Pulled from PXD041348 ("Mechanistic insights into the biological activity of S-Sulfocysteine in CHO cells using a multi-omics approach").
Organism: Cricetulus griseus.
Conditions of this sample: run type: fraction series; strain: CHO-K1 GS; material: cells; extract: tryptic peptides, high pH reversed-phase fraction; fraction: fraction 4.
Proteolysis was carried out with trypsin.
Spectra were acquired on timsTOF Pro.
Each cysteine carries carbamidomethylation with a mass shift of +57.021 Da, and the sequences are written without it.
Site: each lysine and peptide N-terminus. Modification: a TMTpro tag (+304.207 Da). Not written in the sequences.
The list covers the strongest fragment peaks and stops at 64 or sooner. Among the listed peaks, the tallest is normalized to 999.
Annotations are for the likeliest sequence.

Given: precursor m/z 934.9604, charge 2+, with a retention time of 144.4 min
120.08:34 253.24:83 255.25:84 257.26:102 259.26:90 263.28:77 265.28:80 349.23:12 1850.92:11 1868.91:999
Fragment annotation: 1868.91 p; 120.08 imm F
Top hit: EESMNTFGSFFLR (prob. 0.60); or another sequence or form (prob. 0.40)